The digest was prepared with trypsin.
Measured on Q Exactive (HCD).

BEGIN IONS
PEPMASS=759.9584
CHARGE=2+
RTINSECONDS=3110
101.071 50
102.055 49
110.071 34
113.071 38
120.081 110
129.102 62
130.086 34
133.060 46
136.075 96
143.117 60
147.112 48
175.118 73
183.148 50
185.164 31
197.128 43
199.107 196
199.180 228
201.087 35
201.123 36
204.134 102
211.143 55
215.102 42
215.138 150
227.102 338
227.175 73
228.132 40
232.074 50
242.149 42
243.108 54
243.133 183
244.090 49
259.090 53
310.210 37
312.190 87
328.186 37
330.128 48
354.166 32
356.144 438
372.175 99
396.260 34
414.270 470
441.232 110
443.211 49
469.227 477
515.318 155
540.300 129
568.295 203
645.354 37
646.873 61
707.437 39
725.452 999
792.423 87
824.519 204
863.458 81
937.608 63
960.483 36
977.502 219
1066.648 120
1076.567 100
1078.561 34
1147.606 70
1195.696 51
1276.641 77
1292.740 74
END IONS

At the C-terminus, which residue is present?
Lysine [K].

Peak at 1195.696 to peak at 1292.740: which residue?
Gap of 97.044 observed, consistent with residue mass 97.053 for proline (P).

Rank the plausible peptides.
LIPEELVPITPLGK
Confidence: 99%

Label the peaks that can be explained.
725.452 y7
469.227 int IPEE
414.270 y4
356.144 int PEE
199.180 a2
824.519 y8
568.295 int PEELV
515.318 y5
1066.648 y10
204.134 y2
372.175 int EEL
312.190 int PIT
1292.740 y12
227.175 b2
937.608 y9
129.102 y1-H2O
646.873 y12 2+
1195.696 y11
102.055 Imm-E
147.112 y1
707.437 y7-H2O
310.210 int LVP
130.086 y1-NH3
396.260 y4-H2O
354.166 int EEL-H2O

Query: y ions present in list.
y1, y2, y4, y5, y7, y8, y9, y10, y11 and y12.

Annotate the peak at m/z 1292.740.
m/z 1292.740 is labelled y12, which refers to the last 12 residues (PEELVPITPLGK), charge 1+.

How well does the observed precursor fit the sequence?
The m/z should be 759.9607 in theory, so the error is -3.0 ppm.

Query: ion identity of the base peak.
The ion y7 accounts for m/z 725.452: the last 7 residues (PITPLGK), charge 1+.